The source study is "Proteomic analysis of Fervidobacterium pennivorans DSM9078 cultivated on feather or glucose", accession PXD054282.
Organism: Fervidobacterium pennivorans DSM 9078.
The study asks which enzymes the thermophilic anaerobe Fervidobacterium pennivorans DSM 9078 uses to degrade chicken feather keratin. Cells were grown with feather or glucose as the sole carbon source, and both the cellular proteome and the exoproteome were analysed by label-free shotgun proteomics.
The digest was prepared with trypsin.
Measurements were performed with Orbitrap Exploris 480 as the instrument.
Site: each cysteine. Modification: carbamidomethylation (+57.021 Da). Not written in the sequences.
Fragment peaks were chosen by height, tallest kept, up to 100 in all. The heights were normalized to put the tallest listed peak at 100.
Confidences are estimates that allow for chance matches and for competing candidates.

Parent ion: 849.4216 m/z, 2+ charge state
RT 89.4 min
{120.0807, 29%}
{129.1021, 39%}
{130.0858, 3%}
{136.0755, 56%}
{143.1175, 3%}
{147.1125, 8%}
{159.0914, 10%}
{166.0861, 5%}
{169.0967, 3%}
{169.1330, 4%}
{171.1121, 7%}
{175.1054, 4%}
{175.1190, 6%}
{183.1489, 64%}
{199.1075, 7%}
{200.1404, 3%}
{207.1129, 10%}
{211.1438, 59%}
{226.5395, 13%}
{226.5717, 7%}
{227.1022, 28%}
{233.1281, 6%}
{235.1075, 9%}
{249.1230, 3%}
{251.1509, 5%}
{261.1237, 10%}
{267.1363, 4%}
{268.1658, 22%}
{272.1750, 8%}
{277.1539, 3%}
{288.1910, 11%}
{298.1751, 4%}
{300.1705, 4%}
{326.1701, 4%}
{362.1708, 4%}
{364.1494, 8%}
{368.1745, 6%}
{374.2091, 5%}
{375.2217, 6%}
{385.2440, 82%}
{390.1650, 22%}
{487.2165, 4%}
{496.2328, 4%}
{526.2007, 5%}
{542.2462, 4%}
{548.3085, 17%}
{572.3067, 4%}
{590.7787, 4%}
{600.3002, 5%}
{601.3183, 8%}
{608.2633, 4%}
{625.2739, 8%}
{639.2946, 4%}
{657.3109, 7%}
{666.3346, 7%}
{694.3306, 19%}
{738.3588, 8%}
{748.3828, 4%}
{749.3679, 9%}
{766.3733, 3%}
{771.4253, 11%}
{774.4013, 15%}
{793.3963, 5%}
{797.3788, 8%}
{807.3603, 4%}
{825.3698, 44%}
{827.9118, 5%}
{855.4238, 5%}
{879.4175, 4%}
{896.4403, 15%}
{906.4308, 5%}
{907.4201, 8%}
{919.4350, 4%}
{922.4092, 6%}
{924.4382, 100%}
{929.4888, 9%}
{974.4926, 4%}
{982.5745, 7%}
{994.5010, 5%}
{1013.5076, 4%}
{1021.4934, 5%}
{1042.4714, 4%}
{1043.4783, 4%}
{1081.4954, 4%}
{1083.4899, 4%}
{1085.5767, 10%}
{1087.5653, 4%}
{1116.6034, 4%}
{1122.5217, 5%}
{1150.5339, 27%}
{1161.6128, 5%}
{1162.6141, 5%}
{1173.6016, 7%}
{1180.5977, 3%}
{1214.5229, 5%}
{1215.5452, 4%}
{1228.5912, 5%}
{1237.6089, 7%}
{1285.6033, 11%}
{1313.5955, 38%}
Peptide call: WLEQHMVPEYPLGV [99%]
Mods: none
Elemental formula: C80H116N18O21S
Bonds covered: 9 of 13
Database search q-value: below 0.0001
Organism: Fervidobacterium pennivorans
Observed mass: 1696.829 Da
Peptide ends: one end was not made by the enzyme
Fragment annotation:
m/z 175.1054: y2
m/z 288.1910: y3
m/z 385.2440: y4
m/z 548.3085: y5
m/z 774.4013: y7
m/z 300.1705: b2
m/z 694.3306: b5
m/z 825.3698: b6
m/z 924.4382: b7
m/z 1021.4934: b8
m/z 1150.5339: b9
m/z 1313.5955: b10
m/z 807.3603: b6-H2O
m/z 906.4308: b7-H2O
m/z 907.4201: b7-NH3
m/z 272.1750: a2
m/z 666.3346: a5
m/z 797.3788: a6
m/z 896.4403: a7
m/z 1285.6033: a10
m/z 143.1175: LG-CO internal
m/z 171.1121: LG internal
m/z 183.1489: PL-CO internal
m/z 199.1075: PE-CO internal
m/z 211.1438: PL internal
m/z 227.1022: PE internal
m/z 233.1281: YP-CO internal
m/z 261.1237: YP internal
m/z 268.1658: PLG internal
m/z 326.1701: VPE internal
m/z 368.1745: HMV internal
m/z 374.2091: YPL internal
m/z 390.1650: PEY internal
m/z 487.2165: PEYP internal
m/z 496.2328: QHMV internal
m/z 600.3002: PEYPL internal
m/z 136.0755: imm. Y
m/z 159.0914: imm. W